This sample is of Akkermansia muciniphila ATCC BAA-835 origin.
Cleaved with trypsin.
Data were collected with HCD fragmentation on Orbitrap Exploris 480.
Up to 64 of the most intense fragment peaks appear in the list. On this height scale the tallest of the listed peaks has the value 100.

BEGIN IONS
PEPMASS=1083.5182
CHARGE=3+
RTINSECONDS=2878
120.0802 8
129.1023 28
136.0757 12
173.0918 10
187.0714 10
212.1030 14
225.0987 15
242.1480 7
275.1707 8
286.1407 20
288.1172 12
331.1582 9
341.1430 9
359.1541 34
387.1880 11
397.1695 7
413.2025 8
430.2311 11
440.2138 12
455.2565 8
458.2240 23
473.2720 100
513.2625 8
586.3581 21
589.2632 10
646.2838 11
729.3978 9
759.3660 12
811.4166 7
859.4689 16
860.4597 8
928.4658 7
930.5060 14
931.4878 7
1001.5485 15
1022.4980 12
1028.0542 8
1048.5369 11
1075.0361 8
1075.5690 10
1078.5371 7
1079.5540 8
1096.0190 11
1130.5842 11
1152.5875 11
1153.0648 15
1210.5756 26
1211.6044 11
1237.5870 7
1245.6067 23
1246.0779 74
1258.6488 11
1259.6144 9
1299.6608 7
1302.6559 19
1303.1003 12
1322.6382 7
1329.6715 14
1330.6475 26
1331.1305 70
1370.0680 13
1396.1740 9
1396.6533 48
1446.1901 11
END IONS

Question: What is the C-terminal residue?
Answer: It is lysine (K).

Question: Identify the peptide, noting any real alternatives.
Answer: ATGEVMGIADNFGMAYYKAQEAAGCILPTAGK - 0.99

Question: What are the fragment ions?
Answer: immonium F (120.0802) | y1-H2O (129.1023) | immonium Y (136.0757) | b2 (173.0918) | int(GE) (187.0714) | b3-H2O (212.1030) | int(GIA) (242.1480) | y3 (275.1707) | int(GEV) (286.1407) | int(TGE) (288.1172) | a4 (331.1582) | b4-H2O (341.1430) | b4 (359.1541) | int(TGEV) (387.1880) | y9^2+ (430.2311) | b5-H2O (440.2138) | y5-H2O (455.2565) | b5 (458.2240) | y5 (473.2720) | y6 (586.3581) | b6 (589.2632) | b7 (646.2838) | y15^2+ (729.3978) | b8 (759.3660) | y9 (859.4689) | y10 (930.5060) | y11 (1001.5485) | y12 (1130.5842) | y24^2+ (1245.6067) | y13 (1258.6488) | y14 (1329.6715) | y26^2+ (1330.6475) | y27^2+ (1396.1740)

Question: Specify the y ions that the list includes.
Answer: y3, y5, y6, y9, y10, y11, y12, y13, y14, y15, y24, y26 and y27.

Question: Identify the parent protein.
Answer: Carbamoyl phosphate synthase large chain (carB, B2UPH5), residues 905 to 936.

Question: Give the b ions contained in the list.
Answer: b2, b4, b5, b6, b7 and b8.

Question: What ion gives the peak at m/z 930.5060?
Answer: The ion y10 accounts for m/z 930.5060: the last 10 residues (AGCILPTAGK), charge 1+.